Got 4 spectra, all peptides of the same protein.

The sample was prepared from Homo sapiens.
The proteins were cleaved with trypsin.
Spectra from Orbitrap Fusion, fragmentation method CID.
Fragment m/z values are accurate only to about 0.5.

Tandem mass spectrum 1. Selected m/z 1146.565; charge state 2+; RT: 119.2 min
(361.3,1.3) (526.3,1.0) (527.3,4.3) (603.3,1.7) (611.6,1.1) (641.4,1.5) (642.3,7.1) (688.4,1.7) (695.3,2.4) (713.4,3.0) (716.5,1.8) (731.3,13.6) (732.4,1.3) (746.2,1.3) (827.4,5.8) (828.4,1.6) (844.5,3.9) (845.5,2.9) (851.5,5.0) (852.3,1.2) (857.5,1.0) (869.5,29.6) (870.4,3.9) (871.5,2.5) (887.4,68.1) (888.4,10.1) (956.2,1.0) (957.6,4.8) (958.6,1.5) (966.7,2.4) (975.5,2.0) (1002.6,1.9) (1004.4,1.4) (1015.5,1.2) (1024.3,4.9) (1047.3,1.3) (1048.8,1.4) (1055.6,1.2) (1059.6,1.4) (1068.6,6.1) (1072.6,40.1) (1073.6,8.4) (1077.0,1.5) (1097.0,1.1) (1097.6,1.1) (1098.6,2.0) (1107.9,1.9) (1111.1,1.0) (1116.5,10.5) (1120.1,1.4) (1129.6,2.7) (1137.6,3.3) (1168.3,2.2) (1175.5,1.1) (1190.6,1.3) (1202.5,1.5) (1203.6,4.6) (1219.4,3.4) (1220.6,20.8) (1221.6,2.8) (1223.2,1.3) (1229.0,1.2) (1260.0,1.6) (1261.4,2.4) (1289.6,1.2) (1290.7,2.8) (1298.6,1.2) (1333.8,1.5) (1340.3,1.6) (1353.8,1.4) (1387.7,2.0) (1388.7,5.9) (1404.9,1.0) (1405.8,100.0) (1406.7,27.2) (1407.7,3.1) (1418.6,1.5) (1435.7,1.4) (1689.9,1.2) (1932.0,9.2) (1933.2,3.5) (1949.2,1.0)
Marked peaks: 827.4 [b6-NH3] | 828.4 [b6-NH3 13C] | 844.5 [b6] | 869.5 [y8-H2O] | 887.4 [y8] | 888.4 [y8 13C] | 957.6 [b7] | 958.6 [b7 13C] | 966.7 [b16++] | 1072.6 [b8] | 1137.6 [p-H2O++] | 1203.6 [y11-NH3] | 1220.6 [y11] | 1221.6 [y11 13C] | 1290.7 [b10] | 1387.7 [b11-H2O] | 1388.7 [b11-NH3] | 1405.8 [b11] | 1406.7 [b11 13C] | 1932.0 [b16] | 1933.2 [b16 13C]
Rank 1: [TMT6plex]-AMGNLQIDFADPSRADDAR
P(correct): 99%
Alternative assignments: -

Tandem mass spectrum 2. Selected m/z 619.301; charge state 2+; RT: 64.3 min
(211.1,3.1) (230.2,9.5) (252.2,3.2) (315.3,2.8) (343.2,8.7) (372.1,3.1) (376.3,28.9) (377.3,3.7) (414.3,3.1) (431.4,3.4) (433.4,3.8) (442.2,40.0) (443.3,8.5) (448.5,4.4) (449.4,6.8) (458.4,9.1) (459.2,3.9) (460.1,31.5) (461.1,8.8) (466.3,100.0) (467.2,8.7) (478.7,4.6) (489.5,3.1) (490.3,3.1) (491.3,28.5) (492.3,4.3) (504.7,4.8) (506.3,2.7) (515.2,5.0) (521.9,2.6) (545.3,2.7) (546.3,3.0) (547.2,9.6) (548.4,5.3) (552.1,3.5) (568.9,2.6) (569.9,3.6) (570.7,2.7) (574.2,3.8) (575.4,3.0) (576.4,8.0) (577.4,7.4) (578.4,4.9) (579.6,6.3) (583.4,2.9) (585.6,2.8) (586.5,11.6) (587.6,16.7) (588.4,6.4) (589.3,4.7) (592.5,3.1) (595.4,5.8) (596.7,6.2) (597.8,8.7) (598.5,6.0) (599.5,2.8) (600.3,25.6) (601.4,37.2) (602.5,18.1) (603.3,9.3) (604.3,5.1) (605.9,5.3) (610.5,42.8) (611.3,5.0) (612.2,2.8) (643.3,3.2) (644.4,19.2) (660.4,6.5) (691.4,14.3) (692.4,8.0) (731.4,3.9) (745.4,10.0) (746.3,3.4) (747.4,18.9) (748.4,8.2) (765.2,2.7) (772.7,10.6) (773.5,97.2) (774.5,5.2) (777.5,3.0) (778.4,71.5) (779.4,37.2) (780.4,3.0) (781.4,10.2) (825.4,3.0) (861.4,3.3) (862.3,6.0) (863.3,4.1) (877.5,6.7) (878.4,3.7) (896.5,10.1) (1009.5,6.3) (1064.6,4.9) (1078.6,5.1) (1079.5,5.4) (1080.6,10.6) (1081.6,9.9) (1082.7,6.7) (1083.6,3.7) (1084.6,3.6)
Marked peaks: 343.2 [b3-H2O] | 376.3 [y1] | 377.3 [y1 13C] | 442.2 [b4-H2O] | 443.3 [b4-H2O 13C] | 460.1 [b4] | 461.1 [b4 13C] | 491.3 [y2] | 492.3 [y2 13C] | 547.2 [b5] | 600.3 [b6-H2O] | 610.5 [p-H2O++] | 691.4 [y4] | 692.4 [y4 13C] | 747.4 [b7] | 748.4 [b7 13C] | 778.4 [y5] | 779.4 [y5 13C] | 862.3 [b8] | 863.3 [b8 13C] | 877.5 [y6] | 878.4 [y6 13C]
Rank 1: [Acetyl]-GC[Carbamidomethyl]TVSAEDK[TMT6plex]
P(correct): 99%
Alternative assignments: -

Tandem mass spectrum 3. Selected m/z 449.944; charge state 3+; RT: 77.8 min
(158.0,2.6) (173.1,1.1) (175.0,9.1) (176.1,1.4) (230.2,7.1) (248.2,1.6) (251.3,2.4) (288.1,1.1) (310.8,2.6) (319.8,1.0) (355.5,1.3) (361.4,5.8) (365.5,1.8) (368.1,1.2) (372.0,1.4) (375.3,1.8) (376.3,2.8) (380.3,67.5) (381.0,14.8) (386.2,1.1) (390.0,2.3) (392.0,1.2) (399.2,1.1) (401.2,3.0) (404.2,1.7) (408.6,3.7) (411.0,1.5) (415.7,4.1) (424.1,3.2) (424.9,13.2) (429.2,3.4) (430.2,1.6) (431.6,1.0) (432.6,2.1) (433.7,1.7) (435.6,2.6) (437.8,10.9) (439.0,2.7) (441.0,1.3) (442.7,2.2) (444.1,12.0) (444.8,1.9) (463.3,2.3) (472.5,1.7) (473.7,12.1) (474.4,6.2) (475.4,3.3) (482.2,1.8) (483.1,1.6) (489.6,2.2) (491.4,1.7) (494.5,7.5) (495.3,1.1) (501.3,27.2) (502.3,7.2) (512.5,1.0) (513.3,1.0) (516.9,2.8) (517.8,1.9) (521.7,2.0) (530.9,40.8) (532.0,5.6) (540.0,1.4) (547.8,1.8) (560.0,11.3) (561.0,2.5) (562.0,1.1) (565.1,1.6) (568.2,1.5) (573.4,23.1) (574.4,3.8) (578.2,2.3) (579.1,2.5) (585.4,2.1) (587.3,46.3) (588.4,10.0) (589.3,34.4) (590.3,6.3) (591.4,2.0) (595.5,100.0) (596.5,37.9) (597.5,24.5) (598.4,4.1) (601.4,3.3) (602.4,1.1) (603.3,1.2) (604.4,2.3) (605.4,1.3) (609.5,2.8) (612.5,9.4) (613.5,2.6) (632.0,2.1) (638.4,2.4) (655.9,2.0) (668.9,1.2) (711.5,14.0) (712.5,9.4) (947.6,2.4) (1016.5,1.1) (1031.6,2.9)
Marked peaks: 175.0 [y1] | 361.4 [b1] | 380.3 [y4++] | 437.8 [y5++] | 444.1 [p-H2O+++] | 473.7 [b4++] | 474.4 [b2] | 494.5 [y6++] | 530.9 [b5++] | 587.3 [b6++] | 589.3 [b3] | 590.3 [b3 13C]
Rank 1: [TMT6plex]-MIDK[TMT6plex]NLR
P(correct): 99%
Alternative assignments: -

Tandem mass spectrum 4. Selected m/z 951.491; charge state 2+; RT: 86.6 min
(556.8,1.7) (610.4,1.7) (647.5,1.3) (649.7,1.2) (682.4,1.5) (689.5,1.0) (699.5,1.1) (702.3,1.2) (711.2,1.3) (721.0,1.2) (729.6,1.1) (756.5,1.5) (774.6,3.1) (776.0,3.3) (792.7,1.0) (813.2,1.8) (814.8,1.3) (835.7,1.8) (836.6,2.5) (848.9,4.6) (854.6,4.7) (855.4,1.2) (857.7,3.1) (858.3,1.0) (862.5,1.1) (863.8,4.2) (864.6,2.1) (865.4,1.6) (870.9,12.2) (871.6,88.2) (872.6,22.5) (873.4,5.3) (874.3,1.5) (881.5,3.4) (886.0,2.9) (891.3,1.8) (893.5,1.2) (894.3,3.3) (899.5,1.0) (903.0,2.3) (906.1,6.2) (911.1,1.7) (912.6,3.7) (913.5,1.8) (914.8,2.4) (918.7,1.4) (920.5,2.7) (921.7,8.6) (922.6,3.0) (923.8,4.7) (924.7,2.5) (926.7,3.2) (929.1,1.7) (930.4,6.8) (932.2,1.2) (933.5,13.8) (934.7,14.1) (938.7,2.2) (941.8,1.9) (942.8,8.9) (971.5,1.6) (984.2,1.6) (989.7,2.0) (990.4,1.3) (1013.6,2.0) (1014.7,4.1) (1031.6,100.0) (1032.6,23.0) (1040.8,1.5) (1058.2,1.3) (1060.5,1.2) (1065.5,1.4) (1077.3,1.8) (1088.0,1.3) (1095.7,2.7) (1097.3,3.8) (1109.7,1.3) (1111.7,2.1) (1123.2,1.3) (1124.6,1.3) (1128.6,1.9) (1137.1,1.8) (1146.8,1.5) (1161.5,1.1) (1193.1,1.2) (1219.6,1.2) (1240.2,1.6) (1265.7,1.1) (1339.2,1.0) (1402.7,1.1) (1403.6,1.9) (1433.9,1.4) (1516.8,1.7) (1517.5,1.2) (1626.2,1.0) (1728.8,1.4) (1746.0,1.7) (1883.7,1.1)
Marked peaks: 854.6 [b5-NH3] | 855.4 [b5-NH3 13C] | 871.6 [b5] | 872.6 [b5 13C] | 894.3 [y8] | 942.8 [p-H2O++] | 1013.6 [y9-H2O] | 1014.7 [y9-NH3] | 1031.6 [y9] | 1032.6 [y9 13C]
Rank 1: [TMT6plex]-RLWADHGVQAC[Carbamidomethyl]FGR
P(correct): 99%
Alternative assignments: -

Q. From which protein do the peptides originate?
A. Guanine nucleotide-binding protein G(i) subunit alpha-2 (GNAI2, P04899).

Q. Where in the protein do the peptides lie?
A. GCTVSAEDK (2-10), MIDKNLR (18-24), AMGNLQIDFADPSRADDAR (87-105), RLWADHGVQACFGR (130-143).

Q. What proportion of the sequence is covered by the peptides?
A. In residues: 49 of 355, or 14%.